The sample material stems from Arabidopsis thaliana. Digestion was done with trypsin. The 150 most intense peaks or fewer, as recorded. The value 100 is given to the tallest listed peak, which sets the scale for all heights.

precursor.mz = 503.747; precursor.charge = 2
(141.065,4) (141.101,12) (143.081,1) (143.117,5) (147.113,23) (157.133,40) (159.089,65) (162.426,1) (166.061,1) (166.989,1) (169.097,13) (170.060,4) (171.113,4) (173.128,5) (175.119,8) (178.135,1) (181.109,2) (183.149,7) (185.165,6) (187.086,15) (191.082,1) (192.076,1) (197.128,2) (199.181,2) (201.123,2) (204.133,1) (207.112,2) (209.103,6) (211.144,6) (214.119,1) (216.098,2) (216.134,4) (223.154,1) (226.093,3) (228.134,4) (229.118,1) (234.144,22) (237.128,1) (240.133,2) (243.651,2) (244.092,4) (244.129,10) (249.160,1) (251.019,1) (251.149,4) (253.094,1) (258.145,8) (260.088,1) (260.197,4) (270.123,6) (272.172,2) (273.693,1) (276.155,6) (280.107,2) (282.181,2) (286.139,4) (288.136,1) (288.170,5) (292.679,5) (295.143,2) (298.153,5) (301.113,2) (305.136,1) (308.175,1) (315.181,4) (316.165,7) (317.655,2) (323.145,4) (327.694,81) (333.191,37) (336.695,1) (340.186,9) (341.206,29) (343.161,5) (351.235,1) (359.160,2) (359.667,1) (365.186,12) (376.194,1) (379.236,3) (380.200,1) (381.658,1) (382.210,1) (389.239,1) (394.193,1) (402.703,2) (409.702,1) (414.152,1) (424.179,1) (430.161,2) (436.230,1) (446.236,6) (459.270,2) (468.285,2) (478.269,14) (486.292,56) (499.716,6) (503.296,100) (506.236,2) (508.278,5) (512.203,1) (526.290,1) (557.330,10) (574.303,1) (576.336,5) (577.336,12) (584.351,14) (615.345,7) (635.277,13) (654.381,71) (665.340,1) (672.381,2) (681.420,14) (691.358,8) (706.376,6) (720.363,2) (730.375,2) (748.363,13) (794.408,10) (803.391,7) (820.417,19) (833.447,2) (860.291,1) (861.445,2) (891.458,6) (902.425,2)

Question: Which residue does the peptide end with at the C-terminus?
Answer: The residue is lysine (K).

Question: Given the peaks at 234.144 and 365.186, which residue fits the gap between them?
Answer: It works out to 131.042, which fits methionine (M) (residue mass 131.040).

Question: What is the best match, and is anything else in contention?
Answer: DANEVLMSK
ID confidence: very high
Alternative assignments: n/a

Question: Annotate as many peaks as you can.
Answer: y1 = 147.113, y2-H2O = 216.134, y2 = 234.144, b3 = 301.113, y3 = 365.186, b4 = 430.161, y8 2+ = 446.236, y4 = 478.269, b5-NH3 = 512.203, y5 = 577.336, y6 = 706.376, y7-NH3 = 803.391, y7 = 820.417, y8 = 891.458

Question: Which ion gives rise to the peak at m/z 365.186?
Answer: m/z 365.186 is identified as y3, representing the last 3 residues (MSK), charge 1+.